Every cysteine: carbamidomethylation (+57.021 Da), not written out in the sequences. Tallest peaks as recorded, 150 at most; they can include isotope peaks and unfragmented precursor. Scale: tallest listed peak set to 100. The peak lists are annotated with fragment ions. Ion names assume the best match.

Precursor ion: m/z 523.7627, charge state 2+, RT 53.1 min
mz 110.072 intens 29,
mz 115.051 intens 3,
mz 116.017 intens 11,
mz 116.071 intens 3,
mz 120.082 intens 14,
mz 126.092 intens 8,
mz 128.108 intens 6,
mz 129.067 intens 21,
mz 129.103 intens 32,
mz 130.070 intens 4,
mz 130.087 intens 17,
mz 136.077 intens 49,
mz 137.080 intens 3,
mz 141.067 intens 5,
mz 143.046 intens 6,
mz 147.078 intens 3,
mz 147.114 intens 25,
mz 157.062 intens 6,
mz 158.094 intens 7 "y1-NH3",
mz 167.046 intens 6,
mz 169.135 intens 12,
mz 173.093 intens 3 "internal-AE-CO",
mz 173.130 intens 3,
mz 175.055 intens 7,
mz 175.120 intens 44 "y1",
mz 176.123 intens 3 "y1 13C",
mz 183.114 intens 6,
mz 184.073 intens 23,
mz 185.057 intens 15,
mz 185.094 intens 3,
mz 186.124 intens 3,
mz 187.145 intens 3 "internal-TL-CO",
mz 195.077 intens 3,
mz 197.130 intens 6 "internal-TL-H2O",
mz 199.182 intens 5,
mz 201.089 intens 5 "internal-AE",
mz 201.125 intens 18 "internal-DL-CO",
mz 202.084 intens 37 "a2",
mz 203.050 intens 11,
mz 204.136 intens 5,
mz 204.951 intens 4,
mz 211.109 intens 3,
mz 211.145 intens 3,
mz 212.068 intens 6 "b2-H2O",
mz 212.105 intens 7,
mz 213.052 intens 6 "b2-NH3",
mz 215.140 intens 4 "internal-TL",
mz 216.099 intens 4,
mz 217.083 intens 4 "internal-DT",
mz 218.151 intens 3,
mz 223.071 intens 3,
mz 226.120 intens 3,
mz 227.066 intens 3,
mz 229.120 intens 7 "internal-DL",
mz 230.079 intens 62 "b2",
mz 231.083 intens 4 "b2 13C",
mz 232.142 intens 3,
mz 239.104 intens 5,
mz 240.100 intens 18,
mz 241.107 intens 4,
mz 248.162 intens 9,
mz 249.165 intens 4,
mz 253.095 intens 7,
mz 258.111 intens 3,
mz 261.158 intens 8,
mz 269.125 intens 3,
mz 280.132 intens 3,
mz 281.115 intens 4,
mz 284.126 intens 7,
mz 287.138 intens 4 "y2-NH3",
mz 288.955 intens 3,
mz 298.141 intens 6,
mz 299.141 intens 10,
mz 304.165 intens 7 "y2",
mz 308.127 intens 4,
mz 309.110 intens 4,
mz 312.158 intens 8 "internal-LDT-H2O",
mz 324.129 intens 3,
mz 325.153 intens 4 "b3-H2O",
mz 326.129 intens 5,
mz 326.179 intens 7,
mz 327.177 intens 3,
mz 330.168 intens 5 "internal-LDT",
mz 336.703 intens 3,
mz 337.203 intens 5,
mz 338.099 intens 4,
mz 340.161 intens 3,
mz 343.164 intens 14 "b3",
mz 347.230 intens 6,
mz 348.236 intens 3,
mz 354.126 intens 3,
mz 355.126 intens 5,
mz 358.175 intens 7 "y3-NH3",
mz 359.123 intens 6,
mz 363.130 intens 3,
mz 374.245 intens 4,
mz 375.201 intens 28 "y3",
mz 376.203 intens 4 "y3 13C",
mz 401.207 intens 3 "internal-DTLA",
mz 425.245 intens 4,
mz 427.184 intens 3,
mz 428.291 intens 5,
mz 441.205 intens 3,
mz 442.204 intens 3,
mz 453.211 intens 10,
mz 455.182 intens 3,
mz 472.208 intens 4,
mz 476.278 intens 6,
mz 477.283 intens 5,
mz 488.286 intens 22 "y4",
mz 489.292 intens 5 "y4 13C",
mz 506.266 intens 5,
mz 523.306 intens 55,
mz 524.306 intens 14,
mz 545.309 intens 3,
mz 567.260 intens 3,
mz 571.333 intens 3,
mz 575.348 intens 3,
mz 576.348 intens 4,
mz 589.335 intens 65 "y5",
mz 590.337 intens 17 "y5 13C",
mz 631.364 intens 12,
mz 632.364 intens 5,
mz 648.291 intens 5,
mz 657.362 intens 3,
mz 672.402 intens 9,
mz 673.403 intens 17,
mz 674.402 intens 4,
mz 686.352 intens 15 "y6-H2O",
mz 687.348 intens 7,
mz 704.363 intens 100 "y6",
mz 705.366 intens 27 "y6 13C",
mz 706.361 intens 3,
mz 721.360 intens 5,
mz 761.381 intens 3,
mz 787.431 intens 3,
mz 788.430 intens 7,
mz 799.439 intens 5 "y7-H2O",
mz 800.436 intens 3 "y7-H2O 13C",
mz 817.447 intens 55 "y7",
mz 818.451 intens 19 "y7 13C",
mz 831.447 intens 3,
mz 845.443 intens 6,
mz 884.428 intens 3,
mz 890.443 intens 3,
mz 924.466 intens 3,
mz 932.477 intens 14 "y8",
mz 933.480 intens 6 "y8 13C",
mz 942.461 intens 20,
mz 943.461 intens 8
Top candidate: NDLDTLAER
Estimated probability: 99%
Error: +6.5 ppm | Bonds covered: 8 of 8 | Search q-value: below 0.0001

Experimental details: Sample origin: Bombyx mori. Sample conditions: material: whole animal; time: egg, freshly laid (white); stage: egg. Digestion was done with trypsin. Setup: Orbitrap Exploris 480, HCD.